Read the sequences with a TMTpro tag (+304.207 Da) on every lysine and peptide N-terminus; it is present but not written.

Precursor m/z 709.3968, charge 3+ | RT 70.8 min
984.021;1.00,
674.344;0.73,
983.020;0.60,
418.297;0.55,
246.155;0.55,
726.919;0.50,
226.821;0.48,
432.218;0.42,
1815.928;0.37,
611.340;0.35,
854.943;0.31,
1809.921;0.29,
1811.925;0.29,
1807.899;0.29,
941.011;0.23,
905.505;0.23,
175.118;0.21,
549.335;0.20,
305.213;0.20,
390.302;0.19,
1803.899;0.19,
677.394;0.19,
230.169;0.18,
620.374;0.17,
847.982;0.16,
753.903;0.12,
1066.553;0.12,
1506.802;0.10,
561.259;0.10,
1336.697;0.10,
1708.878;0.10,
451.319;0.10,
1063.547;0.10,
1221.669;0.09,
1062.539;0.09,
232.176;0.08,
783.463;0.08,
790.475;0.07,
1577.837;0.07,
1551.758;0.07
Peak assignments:
175.118 y1
246.155 y2
305.213 cleaved tag
390.302 a1
418.297 b1
432.218 y4
549.335 b2
561.259 y5
611.340 y8 2+
620.374 b3
674.344 y6
677.394 b4
726.919 b8 2+
753.903 y11 2+
783.463 b9 2+
790.475 b5
847.982 b10 2+
854.943 y13 2+
905.505 b6
941.011 b12 2+
1221.669 y8
1336.697 y9
1506.802 y11
1577.837 y12
1708.878 y13
Possible peptides:
- IMAGIDKDIEGEAR [0.99]
Mods: only the fixed ones
Mass error: -0.6 ppm
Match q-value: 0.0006

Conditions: Proteins were cut into peptides with trypsin. Note that the instrument was Orbitrap Fusion Lumos.